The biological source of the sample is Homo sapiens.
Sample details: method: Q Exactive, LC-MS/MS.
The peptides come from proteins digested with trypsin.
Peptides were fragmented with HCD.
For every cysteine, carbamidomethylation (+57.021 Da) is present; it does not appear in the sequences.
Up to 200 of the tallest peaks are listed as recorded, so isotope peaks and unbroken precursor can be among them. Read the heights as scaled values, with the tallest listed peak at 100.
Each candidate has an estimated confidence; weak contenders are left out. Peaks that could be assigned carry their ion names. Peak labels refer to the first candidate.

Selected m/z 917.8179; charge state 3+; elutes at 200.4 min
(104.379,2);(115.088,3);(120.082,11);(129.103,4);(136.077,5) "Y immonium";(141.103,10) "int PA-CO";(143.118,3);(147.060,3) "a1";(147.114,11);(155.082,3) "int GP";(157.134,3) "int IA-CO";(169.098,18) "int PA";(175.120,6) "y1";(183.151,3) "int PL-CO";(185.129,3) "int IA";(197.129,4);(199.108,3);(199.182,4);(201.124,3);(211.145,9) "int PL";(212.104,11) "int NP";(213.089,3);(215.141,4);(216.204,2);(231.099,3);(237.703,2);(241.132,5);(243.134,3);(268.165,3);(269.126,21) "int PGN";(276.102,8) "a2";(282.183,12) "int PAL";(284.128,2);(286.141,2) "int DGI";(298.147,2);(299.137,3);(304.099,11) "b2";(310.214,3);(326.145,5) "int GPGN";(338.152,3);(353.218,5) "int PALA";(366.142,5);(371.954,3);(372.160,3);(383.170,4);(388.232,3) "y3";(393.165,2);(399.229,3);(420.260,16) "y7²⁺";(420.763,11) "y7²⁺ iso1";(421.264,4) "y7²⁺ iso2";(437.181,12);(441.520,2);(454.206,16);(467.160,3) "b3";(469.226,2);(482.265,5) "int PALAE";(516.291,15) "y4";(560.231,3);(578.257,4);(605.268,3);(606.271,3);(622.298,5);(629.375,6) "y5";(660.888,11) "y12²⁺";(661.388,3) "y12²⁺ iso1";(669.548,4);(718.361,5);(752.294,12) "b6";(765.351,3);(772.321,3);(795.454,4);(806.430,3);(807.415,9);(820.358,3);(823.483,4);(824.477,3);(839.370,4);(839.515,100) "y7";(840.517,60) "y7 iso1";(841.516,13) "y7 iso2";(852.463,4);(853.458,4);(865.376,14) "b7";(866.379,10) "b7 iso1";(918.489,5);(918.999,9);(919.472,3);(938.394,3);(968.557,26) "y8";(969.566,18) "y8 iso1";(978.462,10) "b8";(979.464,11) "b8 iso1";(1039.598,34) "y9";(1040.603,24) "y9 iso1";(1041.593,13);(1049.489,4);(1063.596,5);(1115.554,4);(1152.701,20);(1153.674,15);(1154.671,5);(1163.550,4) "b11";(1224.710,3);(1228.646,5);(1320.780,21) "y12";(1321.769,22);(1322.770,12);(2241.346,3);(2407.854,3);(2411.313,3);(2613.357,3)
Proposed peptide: (+43.01)-MEYDGILIAGGPGNPALAEPLIQNVR 0.99
Modifications: carbamylation on the N-terminus
Monoisotopic mass: 2750.4062 Da
Precursor error: +9.3 ppm
Protein match: Carbamoyl-phosphate synthase [ammonia], mitochondrial (CPS1, P31327)
Location: 254-279